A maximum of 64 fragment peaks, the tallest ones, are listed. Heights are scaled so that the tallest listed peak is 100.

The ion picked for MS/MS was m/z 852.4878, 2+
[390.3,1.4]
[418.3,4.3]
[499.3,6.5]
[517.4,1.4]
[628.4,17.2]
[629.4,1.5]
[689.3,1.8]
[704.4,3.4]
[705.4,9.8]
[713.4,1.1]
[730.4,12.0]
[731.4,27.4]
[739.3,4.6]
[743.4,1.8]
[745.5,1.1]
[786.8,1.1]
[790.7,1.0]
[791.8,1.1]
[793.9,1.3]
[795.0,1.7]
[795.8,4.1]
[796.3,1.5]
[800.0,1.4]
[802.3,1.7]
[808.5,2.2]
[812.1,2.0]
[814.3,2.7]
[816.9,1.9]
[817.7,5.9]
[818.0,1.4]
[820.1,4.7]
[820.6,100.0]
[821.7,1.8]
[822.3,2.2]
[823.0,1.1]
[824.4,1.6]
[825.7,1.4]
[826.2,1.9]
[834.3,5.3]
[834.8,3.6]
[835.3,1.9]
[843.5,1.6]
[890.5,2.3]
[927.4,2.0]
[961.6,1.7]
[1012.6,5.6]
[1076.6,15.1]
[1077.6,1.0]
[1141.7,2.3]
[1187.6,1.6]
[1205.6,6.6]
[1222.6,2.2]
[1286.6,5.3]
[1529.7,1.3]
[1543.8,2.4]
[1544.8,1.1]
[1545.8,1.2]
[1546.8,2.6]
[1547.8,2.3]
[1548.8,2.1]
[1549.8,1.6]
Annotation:
b1	418.3
y5	628.4
y5 isotope	629.4
y7	814.3
b5	890.5
b6	961.6
b7	1076.6
b7 isotope	1077.6
b8	1205.6
y11	1286.6
Shortlist:
- [+304.2071]-IVM[+15.9949]LLADEPNIR | firm
Calculated mass: 1702.9612 Da
Explained intensity: 18%
Backbone bonds with an ion: 5 of 11
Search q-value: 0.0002
From protein: Aspartate--tRNA ligase (aspS, A0ABY3WCB5)
Residues: 536-547

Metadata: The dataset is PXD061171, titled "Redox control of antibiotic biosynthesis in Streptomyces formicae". organism=Streptomyces formicae. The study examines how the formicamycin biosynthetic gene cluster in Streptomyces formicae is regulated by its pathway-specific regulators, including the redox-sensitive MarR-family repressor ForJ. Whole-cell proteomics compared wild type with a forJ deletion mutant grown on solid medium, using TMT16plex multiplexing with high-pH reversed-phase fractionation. Experimental condition: material: whole-cell biomass; medium: SFM agar; time: 5 days growth. Digestion protease: trypsin. The instrument was Orbitrap Eclipse, and the fragmentation method was CID. Fragment masses are of low resolution, good to about 0.5 m/z.